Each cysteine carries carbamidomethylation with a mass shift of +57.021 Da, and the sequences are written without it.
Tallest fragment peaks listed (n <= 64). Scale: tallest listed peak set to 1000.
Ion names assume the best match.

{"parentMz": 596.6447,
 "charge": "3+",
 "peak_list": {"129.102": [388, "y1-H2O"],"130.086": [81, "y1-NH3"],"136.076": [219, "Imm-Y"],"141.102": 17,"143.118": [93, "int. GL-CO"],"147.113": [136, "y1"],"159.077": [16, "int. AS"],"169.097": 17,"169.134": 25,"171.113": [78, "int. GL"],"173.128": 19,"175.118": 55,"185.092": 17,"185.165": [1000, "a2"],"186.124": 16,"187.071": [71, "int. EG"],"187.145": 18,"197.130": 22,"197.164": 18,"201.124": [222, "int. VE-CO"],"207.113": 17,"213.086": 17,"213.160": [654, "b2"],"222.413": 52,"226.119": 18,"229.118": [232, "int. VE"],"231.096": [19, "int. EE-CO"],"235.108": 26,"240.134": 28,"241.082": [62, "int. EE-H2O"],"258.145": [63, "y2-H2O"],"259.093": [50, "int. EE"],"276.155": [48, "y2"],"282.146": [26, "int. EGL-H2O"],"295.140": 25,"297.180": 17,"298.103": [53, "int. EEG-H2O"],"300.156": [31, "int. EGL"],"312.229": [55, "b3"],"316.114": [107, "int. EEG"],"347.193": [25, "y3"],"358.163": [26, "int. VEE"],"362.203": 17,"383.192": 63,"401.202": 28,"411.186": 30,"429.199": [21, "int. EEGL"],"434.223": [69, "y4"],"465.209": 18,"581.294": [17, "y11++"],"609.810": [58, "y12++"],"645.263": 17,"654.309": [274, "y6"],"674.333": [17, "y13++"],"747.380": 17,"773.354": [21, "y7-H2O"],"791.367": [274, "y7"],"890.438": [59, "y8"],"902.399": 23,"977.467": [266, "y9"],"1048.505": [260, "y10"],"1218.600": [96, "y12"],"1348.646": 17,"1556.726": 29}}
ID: VLVEEGLASVHGYSAEK, probability 0.99
Error: +1.2 ppm; Matched intensity: 88%; Cleavages seen: 14 of 16; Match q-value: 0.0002

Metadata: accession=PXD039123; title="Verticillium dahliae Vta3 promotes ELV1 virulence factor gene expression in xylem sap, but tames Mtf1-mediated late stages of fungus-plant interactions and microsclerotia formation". The sample was sourced from Verticillium dahliae JR2. Enzyme used for proteolysis: trypsin. Data acquired on Q Exactive HF. Processing: isotope clusters collapsed and converted to charge 1; other peaks left as measured.